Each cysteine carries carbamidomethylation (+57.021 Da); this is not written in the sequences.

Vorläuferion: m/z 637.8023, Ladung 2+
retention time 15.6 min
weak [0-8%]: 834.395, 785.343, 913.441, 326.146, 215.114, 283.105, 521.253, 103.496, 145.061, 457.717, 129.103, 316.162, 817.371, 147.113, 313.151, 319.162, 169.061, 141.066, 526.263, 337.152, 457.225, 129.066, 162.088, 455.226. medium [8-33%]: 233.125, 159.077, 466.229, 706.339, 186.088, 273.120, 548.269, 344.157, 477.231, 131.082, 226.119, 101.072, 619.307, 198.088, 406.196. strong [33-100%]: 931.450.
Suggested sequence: ASGQPQSAAASGDK (prob. 99%)
PTMs: none; Chemical formula: C50H83N17O22; Cleavages seen: 10 of 13; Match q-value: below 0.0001; Precursor neutral mass: 1273.590 Da; Residues the ladder does not order: A1-S2, G3-Q4, G12-D13
Identified fragments: y10 at 931.450 | b2 at 159.077 | y10^2 at 466.229 | y8 at 706.339 | GQ internal at 186.088 | SGQ internal at 273.120 | y6 at 548.269 | b4 at 344.157 | y5 at 477.231 | a2 at 131.082 | QP internal at 226.119 | imm Q at 101.072 | y7 at 619.307 | b3-18 at 198.088 | y4 at 406.196 | y9 at 834.395 | y10-18 at 913.441 | b4-18 at 326.146 | y11-18^2 at 521.253 | SG internal at 145.061 | y10-17^2 at 457.717 | y1-18 at 129.103 | a4 at 316.162 | y9-17 at 817.371 | y1 at 147.113 | PQS internal at 313.151 | y3 at 319.162 | b2-18 at 141.066 | PQSAAA internal at 526.263 | y10-18^2 at 457.225 | PQSAA internal at 455.226

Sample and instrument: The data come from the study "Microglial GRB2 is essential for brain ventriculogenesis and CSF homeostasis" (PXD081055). Biological source: Mus musculus. The sample: material: whole brain; genotype: wild type (Grb2 fl/fl control). Proteolysis was carried out with trypsin. Run on Q Exactive Plus, fragmented with HCD.